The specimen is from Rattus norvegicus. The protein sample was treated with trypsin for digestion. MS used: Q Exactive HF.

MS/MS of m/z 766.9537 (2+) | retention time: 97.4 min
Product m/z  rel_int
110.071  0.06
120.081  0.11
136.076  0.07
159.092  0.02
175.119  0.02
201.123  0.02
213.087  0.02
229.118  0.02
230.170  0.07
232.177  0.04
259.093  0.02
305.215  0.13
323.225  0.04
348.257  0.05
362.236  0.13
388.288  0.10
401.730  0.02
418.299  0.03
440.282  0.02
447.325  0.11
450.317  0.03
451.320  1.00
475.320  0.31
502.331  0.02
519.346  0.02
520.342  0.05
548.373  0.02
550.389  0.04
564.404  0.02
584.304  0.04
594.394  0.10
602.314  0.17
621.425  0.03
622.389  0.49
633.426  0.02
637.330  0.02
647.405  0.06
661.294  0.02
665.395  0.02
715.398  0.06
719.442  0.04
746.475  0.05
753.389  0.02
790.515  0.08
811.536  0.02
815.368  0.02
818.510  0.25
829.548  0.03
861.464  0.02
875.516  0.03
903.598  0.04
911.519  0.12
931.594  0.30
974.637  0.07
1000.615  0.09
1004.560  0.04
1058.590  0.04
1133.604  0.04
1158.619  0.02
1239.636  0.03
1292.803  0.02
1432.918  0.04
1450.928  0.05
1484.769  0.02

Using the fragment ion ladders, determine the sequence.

Precursor neutral mass is 1531.893 Da (m/z 766.9537, charge state 2+).

y series from the C-terminal end, starting value H2O + H+ (19.018):
y1 451.320: +432.302 = K(+304.21)
y2 602.314: +150.994 = C(+47.98)
y3 715.398: +113.084 = L/I
y5 911.519: +196.121 = a gap that fits P + V (order open)
y6 1058.590: +147.071 = F
The gap from the last y ion to the whole peptide (MH+) is 474.31, which corresponds to a gap that fits A + V, or G + L/I, after taking off the terminal +304.21 (order open)

b ladder (N-terminus first), start = proton (1.007):
b1 362.236: +361.229 = G with the terminal +304.21
b2 475.320: +113.084 = L/I
b3 622.389: +147.069 = F
b4 719.442: +97.053 = P
b5 818.510: +99.068 = V
b6 931.594: +113.084 = L/I
How far from the last b ion to MH+ minus water? 583.30 = unidentified residues

matched_peptide = (tmtpro)-GIFPVLC(triox)K(tmtpro); calculated_mass = 1531.893 Da. The steps do not tell L from I, so the letters chosen there are not shown by the ladders.

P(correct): 0.90
Assignments: 451.320 = y1 | 602.314 = y2 | 715.398 = y3 | 911.519 = y5 | 1058.590 = y6 | 362.236 = b1 | 475.320 = b2 | 622.389 = b3 | 719.442 = b4 | 818.510 = b5 | 931.594 = b6 | 584.304 = y2-H2O | 447.325 = a2 | 594.394 = a3 | 790.515 = a5 | 903.598 = a6 | 120.081 = F immonium | 305.215 = cleaved tag